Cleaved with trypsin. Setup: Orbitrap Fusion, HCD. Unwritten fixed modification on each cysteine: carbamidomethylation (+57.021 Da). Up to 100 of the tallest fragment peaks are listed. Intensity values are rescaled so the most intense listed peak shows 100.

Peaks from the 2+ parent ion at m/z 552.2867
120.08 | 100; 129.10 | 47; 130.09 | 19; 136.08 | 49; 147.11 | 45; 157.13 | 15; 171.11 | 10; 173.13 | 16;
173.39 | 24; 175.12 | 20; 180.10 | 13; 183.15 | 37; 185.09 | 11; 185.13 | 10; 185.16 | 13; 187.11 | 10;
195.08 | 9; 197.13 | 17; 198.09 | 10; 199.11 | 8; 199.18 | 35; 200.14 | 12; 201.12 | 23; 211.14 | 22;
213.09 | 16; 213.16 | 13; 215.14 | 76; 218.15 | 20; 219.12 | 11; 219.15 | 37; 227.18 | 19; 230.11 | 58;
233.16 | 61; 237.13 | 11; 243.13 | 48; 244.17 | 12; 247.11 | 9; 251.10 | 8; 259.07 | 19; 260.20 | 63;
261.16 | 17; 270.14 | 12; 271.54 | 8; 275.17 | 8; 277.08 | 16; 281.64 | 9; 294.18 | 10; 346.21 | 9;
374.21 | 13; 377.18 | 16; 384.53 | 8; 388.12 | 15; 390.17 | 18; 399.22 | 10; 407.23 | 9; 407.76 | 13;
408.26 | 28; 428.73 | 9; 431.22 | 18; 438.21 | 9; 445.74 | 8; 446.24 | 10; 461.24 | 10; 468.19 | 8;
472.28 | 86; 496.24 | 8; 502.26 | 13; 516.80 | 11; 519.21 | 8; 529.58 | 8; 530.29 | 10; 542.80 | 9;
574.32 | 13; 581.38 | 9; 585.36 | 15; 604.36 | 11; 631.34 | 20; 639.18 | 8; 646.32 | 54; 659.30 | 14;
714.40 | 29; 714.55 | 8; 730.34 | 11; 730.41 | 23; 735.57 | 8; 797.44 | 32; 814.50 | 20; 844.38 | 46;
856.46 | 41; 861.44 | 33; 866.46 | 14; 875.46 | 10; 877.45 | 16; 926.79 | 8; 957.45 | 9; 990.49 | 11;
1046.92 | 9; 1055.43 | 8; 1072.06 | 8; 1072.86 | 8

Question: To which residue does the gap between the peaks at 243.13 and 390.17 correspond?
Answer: Difference 147.04, in line with methionine (M) with oxidation (residue mass 147.04).

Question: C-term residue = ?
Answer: K (lysine).

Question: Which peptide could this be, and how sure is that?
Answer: IEM(ox)ELPDLK
Conf.: 0.99
Other contenders: -

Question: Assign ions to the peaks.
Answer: 129.10 is y(1)-H2O, 130.09 is y(1)-NH3, 147.11 is y(1), 215.14 is a(2), 243.13 is b(2), 260.20 is y(2), 390.17 is b(3), 399.22 is y(7)-CH4SO(2+), 431.22 is y(7)(2+), 472.28 is y(4), 519.21 is b(4), 585.36 is y(5), 714.40 is y(6), 797.44 is y(7)-CH4SO, 844.38 is b(7), 861.44 is y(7), 957.45 is b(8)

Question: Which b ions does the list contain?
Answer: b2, b3, b4, b7 and b8.

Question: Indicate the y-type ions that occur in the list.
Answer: y1, y2, y4, y5, y6 and y7.

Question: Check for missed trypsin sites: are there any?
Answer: Missed cleavages: none.

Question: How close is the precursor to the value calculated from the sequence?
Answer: A theoretical m/z of 552.2863 puts the error at +0.8 ppm.